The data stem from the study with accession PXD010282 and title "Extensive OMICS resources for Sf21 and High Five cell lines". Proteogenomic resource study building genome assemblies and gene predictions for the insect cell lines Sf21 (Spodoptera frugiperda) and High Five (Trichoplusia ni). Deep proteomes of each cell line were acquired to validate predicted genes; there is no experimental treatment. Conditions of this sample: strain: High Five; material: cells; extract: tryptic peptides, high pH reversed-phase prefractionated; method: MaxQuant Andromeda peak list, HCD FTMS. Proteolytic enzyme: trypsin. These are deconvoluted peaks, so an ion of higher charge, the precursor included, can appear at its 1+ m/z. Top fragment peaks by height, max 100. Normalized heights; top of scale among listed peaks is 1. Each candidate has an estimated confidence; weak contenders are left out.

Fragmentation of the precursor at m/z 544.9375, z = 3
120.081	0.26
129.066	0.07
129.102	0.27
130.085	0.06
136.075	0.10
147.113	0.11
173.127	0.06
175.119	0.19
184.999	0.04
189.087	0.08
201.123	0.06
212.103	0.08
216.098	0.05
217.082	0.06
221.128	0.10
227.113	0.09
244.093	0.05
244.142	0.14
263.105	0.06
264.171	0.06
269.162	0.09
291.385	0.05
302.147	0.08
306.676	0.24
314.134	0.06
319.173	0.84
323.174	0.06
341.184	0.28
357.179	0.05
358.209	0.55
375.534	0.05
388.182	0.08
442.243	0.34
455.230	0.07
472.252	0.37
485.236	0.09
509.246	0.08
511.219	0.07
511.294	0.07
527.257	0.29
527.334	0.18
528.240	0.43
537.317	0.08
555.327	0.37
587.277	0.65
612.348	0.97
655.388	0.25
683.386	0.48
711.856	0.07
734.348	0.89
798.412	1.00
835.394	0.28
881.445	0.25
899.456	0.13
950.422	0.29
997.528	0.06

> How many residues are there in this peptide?
The peptide has 15 residues.

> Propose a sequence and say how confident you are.
SRPTIGADTFDNPNK (0.99)

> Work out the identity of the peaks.
147.11 = y1 +K, 358.21 = y3 +PN, 472.25 = y4 +N, 587.28 = y5 +D, 734.35 = y6 +F, 835.39 = y7 +T, 950.42 = y8 +D, 244.14 = b2 +SR, 442.24 = b4 +PT, 555.33 = b5 +I, 612.35 = b6 +G, 306.68 = b6^2, 683.39 = b7 +A, 798.41 = b8 +D, 899.46 = b9 +T, 129.10 = y1-H2O, 130.09 = y1-NH3, 341.18 = y3-NH3, 455.23 = y4-NH3, 227.11 = b2-NH3, 537.32 = b5-H2O, 269.16 = b5-H2O^2, 881.45 = b9-H2O, 527.33 = a5, 655.39 = a7, 129.07 = int GA, 189.09 = int DT-CO, 212.10 = int NP, 217.08 = int DT, 244.09 = int GAD, 263.11 = int FD, 357.18 = int IGAD, 120.08 = imm F

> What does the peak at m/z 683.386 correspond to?
The ion observed at m/z 683.386 is b7. It represents the first 7 residues (SRPTIGA), charge 1+.

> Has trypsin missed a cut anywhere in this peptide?
No missed sites.